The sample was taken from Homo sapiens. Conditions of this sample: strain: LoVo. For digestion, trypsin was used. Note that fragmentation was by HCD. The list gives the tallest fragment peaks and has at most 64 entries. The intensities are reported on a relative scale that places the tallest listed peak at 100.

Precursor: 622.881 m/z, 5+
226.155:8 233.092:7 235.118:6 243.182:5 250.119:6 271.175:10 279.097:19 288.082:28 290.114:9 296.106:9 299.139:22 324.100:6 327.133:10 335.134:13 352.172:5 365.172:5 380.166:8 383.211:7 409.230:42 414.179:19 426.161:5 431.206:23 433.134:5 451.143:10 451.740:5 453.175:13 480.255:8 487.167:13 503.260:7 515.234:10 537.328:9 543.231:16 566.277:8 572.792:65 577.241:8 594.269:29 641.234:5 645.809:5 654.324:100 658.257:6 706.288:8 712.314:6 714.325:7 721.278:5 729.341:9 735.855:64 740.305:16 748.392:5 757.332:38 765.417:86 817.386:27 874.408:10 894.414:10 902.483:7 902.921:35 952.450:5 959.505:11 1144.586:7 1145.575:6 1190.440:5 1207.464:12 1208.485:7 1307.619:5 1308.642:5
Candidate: [+43.0058]-KVC[+57.0215]YYYDGDVGNYYYGQGHPMKPHR
How sure: very high, 99%
Could also be: none found
Modified residues: carbamylation on the N-terminus and carbamidomethylation on C3
Chemical formula: C140H192N38O40S2
Explained intensity: 85%
Measured neutral mass: 3109.369 Da
Peak annotations:
m/z 226.16: internal-KP
m/z 235.12: internal-HP
m/z 243.18: a2+
m/z 271.18: b2+
m/z 279.10: internal-YD
m/z 288.08: internal-DGD
m/z 296.11: internal-C[+57.0215]Y-CO
m/z 299.14: internal-YY-CO
m/z 324.10: internal-C[+57.0215]Y
m/z 327.13: internal-YY
m/z 335.13: internal-GNY
m/z 380.17: internal-GQGH
m/z 383.21: y6++
m/z 409.23: y3+
m/z 414.18: b3-NH3+
m/z 431.21: b3+
m/z 451.14: internal-YDGD
m/z 451.74: y7++
m/z 480.26: y8++
m/z 487.17: internal-C[+57.0215]YY
m/z 537.33: y4+
m/z 566.28: a4+
m/z 572.79: y10++
m/z 577.24: b4-NH3+
m/z 594.27: b4+
m/z 645.81: y11-NH3++
m/z 654.32: y11++
m/z 729.34: a5+
m/z 735.86: y12++
m/z 740.31: b5-NH3+
m/z 748.39: y6-NH3+
m/z 757.33: b5+
m/z 765.42: y6+
m/z 817.39: y13++
m/z 874.41: y14++
m/z 894.41: y15-NH3++
m/z 902.48: y7+
m/z 902.92: y15++
m/z 952.45: y16++
m/z 959.51: y8+
m/z 1144.59: y10+
m/z 1190.44: b9-NH3+
m/z 1207.46: b9+